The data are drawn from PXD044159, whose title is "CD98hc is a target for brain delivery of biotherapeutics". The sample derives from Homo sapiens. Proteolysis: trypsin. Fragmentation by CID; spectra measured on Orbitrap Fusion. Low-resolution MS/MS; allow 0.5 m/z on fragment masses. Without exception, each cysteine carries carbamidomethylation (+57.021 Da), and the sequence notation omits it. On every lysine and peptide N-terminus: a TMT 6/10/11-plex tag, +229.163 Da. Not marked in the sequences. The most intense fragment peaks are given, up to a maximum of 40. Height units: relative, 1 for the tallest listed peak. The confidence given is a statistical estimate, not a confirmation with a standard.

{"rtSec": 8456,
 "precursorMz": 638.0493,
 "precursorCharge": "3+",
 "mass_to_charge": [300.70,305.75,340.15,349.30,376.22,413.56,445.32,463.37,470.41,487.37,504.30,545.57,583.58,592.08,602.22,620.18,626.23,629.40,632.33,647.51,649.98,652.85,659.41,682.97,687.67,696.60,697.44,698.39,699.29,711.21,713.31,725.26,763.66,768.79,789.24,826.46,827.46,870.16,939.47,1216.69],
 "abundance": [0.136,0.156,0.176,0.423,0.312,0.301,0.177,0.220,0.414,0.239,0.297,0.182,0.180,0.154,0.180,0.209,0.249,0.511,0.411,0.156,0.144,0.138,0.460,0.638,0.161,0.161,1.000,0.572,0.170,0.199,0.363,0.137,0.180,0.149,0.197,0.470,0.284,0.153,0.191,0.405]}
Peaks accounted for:
376.22	y1
463.37	y2
300.70	y3(2+)
697.44	y4
349.30	y4(2+)
487.37	y6(2+)
649.98	y9(2+)
713.31	b5
939.47	b7
470.41	b7(2+)
725.26	b11(2+)
445.32	y2-H2O
413.56	b6(2+) or y5(2+)
826.46	y5 or b6
632.33	precursor-H2O(3+)
698.39	y4+i
Best candidate: ELAAVLLFEPHSK - confident, 99%
Calculated mass: 1911.1235 Da
Explained intensity: 49%
Bonds covered: 7 of 12
Source protein: Rap guanine nucleotide exchange factor 3 (RAPGEF3, O95398)
Neutral mass: 1911.126 Da
Order taken from the database: E1-A4, F8-E9